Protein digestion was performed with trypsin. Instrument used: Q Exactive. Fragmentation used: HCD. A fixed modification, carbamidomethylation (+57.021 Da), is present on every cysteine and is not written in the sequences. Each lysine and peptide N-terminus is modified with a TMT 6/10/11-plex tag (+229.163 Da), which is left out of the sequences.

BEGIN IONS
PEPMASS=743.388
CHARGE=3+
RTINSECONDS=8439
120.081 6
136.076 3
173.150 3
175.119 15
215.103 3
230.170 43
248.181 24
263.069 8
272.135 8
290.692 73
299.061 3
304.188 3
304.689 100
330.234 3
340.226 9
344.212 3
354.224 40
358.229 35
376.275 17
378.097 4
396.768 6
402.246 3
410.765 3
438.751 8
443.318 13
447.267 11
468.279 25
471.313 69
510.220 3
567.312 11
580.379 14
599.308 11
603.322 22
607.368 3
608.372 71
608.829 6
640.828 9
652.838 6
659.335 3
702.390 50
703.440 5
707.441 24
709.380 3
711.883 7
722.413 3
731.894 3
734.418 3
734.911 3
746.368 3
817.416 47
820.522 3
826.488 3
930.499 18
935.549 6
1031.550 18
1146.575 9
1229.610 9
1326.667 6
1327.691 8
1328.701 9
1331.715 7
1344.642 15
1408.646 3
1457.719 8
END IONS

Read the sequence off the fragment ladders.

Precursor m/z 743.388, charge 3+, neutral mass 2227.142 Da.

Reading from the C-terminal end, the y series starts at water plus a proton (19.018):
y1 175.119: +156.101 = R
y3 402.246: +227.127 = a gap, perhaps A + R, or L/I + N, or Q + V
y5 603.322: +201.076 = a gap, perhaps N + S
y6 702.390: +99.068 = V
y7 817.416: +115.026 = D
y8 930.499: +113.083 = L/I
y9 1031.550: +101.051 = T
y10 1146.575: +115.025 = D
y12 1408.646: +262.071 = a gap, perhaps D + M(+15.99), or M + M
MH+ - last y ion: 819.50 = an unread stretch

b series, N-terminal end first, starting from the mass of a proton (1.007):
b1 358.229: +357.222 = Q with the terminal +229.16
b2 471.313: +113.084 = L/I
b3 608.372: +137.059 = H
b4 707.441: +99.069 = V
b5 820.522: +113.081 = L/I
b6 935.549: +115.027 = D

Between the cleavages of b 935.549 and y 1146.575, by the precursor mass: 147.03 = M(+15.99)

Result: QLHVLDM(ox)DTLDV<201.076><227.127>R, incomplete where a mass is shown. Read L as L or I.

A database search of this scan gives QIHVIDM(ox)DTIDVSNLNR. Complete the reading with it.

- SN: calculated 201.075, observed 201.076
- LN: calculated 227.127, observed 227.127
Its calculated mass is 2227.147 Da, and the precursor gives 2227.142.

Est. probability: 0.99
Peak annotations:
m/z 175.119: y1
m/z 215.103: DV internal
m/z 230.170: intact tag
m/z 263.069: DM(ox) internal
m/z 272.135: y2-NH3
m/z 304.689: b3(2+)
m/z 330.234: a1
m/z 354.224: b4(2+)
m/z 358.229: b1
m/z 378.097: DM(ox)D internal
m/z 402.246: y3
m/z 410.765: b5(2+)
m/z 443.318: a2
m/z 468.279: b6(2+)
m/z 471.313: b2
m/z 580.379: a3
m/z 599.308: b8(2+)
m/z 603.322: y5
m/z 608.372: b3
m/z 640.828: b9-H2O(2+)
m/z 702.390: y6
m/z 707.441: b4
m/z 817.416: y7
m/z 820.522: b5
m/z 930.499: y8
m/z 935.549: b6
m/z 1031.550: y9
m/z 1146.575: y10
m/z 1229.610: y11-CH4SO
m/z 1344.642: y12-CH4SO
m/z 1408.646: y12
m/z 1457.719: y13-CH4SO